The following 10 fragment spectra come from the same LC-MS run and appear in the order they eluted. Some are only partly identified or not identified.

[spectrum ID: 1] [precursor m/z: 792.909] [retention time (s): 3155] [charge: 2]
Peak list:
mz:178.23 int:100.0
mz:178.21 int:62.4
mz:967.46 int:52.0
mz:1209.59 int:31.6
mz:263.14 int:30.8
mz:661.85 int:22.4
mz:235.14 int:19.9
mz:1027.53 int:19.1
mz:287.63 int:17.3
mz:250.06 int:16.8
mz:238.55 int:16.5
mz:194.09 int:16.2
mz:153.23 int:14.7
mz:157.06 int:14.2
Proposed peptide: VYIK(gg)TVAC(cam)YPEK
How sure: 90%
Chemical formula: C72H113N17O21S
Backbone bonds with an ion: 3 of 11
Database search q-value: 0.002
Identified fragments: 967.46 y8, 1209.59 y9 +K(gg), 661.85 y10 2+ +I, 263.14 b2 +VY, 235.14 a2

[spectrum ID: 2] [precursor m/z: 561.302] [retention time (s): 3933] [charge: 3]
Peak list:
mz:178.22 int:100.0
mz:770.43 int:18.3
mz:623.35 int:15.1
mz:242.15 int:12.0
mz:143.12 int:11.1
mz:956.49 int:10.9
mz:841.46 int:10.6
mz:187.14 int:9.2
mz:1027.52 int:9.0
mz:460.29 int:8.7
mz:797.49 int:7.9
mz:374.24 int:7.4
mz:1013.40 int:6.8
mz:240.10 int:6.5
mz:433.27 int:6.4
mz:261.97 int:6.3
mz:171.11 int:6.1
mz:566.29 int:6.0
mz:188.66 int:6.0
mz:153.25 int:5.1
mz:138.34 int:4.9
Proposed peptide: VAALQTAADAFYK(gg)AK
How sure: 98%
Chemical formula: C76H120N20O23
Backbone bonds with an ion: 8 of 14
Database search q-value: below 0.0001
Identified fragments: 460.29 y3 +K(gg)AK, 623.35 y4 +Y, 770.43 y5 +F, 841.46 y6 +A, 956.49 y7 +D, 1027.52 y8 +A, 171.11 b2 +VA, 242.15 b3 +A, 143.12 a2

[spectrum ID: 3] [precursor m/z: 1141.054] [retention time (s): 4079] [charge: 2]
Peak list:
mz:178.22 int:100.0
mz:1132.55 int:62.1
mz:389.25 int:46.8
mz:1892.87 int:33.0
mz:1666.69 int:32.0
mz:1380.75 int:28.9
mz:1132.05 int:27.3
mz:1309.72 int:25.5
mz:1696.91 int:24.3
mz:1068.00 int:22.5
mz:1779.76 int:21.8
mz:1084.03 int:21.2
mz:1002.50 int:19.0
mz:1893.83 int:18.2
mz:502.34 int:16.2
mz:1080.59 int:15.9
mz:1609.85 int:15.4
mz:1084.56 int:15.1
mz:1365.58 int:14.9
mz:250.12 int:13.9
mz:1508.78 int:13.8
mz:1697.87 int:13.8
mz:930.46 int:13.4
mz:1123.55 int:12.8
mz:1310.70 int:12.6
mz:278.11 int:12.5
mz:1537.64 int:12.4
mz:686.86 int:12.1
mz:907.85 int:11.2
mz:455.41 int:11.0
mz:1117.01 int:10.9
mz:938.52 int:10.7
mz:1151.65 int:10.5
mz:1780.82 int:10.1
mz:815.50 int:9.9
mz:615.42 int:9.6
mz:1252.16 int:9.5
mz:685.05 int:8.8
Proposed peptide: DVPFSAMYWYNYEILK(gg)K
How sure: 55%
Also possible: DVPFSAMYWYNYEILKK(gg) 35%
Too few site-determining ions to place the modification firmly.
Identified fragments for the first candidate: 389.25 y2 +K(gg)K, 502.34 y3 +L, 615.42 y4 +I, 1537.64 b12, 1666.69 b13 +E, 1779.76 b14 +I, 1892.87 b15 +L, 1068.00 b16 2+ +K(gg), 1132.05 prec-H2O 2+, 1132.55 prec-NH3 2+

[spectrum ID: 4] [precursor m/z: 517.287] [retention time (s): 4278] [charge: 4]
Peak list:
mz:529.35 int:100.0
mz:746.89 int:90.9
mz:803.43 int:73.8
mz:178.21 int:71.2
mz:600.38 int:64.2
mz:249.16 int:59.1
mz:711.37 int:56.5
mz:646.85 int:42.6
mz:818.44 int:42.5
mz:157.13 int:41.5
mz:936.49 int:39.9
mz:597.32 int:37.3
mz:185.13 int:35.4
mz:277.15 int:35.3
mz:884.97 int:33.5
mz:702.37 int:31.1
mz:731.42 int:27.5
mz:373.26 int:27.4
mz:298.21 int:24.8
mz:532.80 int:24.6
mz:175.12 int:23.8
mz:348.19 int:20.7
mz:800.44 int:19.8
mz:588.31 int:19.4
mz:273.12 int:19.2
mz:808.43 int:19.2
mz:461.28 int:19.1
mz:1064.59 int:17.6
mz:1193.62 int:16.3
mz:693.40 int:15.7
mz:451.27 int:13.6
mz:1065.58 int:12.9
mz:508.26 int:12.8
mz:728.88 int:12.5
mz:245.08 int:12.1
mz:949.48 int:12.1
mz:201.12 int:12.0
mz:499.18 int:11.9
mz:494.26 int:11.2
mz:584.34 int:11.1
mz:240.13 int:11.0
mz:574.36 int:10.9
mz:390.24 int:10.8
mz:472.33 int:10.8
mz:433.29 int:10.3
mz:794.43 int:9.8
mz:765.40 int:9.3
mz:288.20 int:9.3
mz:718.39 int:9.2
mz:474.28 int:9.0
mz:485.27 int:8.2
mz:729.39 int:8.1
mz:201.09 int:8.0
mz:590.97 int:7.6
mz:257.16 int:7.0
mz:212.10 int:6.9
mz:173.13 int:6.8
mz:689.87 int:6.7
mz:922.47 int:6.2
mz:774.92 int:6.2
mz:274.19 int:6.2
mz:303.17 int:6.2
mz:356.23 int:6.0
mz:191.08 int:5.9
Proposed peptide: LALYLAEVEKQDK(gg)YLR
How sure: 99%
Chemical formula: C94H152N24O28
Backbone bonds with an ion: 14 of 15
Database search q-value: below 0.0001
Identified fragments: 175.12 y1 +R, 288.20 y2 +L, 451.27 y3 +Y, 693.40 y4 +K(gg), 808.43 y5 +D, 936.49 y6 +Q, 1064.59 y7 +K, 532.80 y7 2+, 1193.62 y8 +E, 597.32 y8 2+, 646.85 y9 2+ +V, 711.37 y10 2+ +E, 746.89 y11 2+ +A, 803.43 y12 2+ +L, 884.97 y13 2+ +Y, 185.13 b2 +LA, 298.21 b3 +L, 461.28 b4 +Y, 574.36 b5 +L, 588.31 y8-H2O 2+, 702.37 y10-H2O 2+, 794.43 y12-H2O 2+, 157.13 a2, 201.09 int. AE, 249.16 int. LY-CO, 257.16 int. KQ, 277.15 int. LY, 348.19 int. ALY, 390.24 int. LYL

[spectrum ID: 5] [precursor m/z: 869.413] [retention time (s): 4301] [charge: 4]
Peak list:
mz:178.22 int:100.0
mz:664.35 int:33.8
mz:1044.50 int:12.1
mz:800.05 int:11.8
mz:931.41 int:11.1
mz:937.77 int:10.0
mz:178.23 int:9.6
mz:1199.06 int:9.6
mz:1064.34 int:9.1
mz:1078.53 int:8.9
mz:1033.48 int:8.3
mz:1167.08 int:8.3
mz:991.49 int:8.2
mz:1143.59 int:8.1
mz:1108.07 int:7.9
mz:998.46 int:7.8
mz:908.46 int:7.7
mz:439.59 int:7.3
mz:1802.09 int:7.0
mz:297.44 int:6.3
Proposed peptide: HK(gg)GEMAYIVVQNHM(ox)NLSENASNNVPFSWK
How sure: 60%
Identified fragments: 664.35 y5, 991.49 y8 +NNV, 1078.53 y9 +S, 931.41 b7, 1044.50 b8 +I, 1199.06 b20 2+, 937.77 b24 3+, 1033.48 b17-NH3 2+

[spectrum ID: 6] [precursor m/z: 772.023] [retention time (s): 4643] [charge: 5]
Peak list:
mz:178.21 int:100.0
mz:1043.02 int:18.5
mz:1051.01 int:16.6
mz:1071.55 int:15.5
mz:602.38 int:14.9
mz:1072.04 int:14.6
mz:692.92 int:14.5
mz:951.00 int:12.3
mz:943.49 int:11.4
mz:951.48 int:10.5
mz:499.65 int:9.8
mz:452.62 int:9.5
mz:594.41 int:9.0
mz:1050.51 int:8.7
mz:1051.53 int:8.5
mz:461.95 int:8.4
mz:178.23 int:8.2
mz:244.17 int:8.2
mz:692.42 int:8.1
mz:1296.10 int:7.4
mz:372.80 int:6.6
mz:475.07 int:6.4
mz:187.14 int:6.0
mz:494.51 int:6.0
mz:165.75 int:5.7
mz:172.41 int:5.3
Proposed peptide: RKPVLPALTINPTIAEGPSPTSEGASEANLVDLQK(gg)K
How sure: 50%
Also possible: RKPVLPALTINPTIAEGPSPTSEGASEANLVDLQKK(gg) 10%
Too few site-determining ions to place the modification firmly.
Identified fragments for the first candidate: 951.00 y17 2+, 1043.02 y19 2+ +PS, 1071.55 y20 2+ +G, 594.41 b5, 602.38 b11 2+, 692.42 b13-H2O 2+, 692.92 b13-NH3 2+

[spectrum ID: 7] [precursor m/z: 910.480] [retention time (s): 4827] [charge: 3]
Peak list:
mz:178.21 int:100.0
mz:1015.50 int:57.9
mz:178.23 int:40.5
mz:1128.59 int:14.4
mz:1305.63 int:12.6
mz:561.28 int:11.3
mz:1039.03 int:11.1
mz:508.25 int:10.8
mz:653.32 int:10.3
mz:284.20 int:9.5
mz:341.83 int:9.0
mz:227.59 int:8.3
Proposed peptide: GLINTGVLSVGADQYLLPK(gg)DYHNK
How sure: 60%
Identified fragments: 561.28 y4, 1015.50 y7 +PK(gg)D, 508.25 y7 2+, 1128.59 y8 +L, 284.20 b3 +GLI

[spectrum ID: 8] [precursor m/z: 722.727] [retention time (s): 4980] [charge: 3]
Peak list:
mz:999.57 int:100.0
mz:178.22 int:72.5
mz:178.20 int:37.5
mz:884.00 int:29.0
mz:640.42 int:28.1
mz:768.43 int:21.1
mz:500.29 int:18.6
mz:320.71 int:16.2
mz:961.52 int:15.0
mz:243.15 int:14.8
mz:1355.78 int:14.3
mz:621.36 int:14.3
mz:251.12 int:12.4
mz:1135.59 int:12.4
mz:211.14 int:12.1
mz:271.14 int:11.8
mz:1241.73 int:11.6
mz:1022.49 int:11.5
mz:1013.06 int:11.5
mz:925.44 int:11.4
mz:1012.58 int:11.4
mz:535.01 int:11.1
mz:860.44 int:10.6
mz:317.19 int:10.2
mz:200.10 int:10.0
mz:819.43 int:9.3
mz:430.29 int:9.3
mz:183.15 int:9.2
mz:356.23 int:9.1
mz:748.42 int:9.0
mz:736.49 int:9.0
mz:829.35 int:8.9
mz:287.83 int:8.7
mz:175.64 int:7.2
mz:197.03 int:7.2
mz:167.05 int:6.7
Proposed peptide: AAGAEPDSILK(gg)PELLSAIEK
How sure: 90%
Chemical formula: C95H160N24O33
Backbone bonds with an ion: 5 of 19
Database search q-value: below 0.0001
Identified fragments: 999.57 y9, 500.29 y9 2+, 621.36 y10 2+ +K(gg), 884.00 y15 2+, 200.10 b3 +AAG, 271.14 b4 +A, 243.15 a4, 768.43 int. PDSILK(gg)

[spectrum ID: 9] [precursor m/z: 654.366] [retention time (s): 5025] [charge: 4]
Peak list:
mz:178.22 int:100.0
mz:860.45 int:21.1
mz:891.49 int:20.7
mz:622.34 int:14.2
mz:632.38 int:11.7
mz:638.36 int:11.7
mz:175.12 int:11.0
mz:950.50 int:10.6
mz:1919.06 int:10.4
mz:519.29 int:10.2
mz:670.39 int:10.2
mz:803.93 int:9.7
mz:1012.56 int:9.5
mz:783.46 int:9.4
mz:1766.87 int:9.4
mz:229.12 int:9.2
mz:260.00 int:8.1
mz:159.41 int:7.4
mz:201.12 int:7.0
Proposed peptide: LKDLEALLNSK(gg)EAALSTALSEKR
How sure: 80%
Also possible: LK(gg)DLEALLNSKEAALSTALSEKR 5%
Too few site-determining ions to place the modification firmly.
Identified fragments for the first candidate: 175.12 y1 +R, 519.29 y4 +SEK, 632.38 y5 +L, 891.49 y8 +STA, 638.36 y12 2+, 783.46 b7, 670.39 b11 2+

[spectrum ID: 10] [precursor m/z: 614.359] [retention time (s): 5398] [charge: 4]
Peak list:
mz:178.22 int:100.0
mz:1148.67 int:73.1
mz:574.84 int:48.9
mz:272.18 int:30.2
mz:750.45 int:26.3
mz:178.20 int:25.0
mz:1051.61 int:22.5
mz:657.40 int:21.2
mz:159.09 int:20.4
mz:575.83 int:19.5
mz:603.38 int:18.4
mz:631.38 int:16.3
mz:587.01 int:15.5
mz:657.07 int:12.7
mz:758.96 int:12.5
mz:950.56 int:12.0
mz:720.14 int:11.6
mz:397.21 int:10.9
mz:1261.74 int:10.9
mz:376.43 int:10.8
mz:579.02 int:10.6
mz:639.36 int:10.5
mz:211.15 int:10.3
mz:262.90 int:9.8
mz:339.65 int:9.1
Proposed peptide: WLGEPIK(gg)AAILPTSIFLTNKK
How sure: 90%
Chemical formula: C116H188N28O30
Backbone bonds with an ion: 9 of 20
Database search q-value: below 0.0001
Identified fragments: 603.38 y5, 750.45 y6 +F, 950.56 y8 +SI, 1051.61 y9 +T, 1148.67 y10 +P, 574.84 y10 2+, 1261.74 y11 +L, 631.38 y11 2+, 758.96 y14 2+ +AAI, 587.01 y15 3+ +K(gg), 657.07 y17 3+ +PI, 272.18 a2, 211.15 int. PI, 159.09 immonium W

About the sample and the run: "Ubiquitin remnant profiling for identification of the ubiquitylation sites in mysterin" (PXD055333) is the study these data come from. This one is from Homo sapiens. Sample details: strain: HEK293T; material: cells; genotype: mysterin wild type overexpression; extract: K-ε-GG ubiquitin remnant peptide enrichment. The digesting enzyme was trypsin. The instrument in this experiment was Orbitrap Fusion Lumos; ions were fragmented by HCD.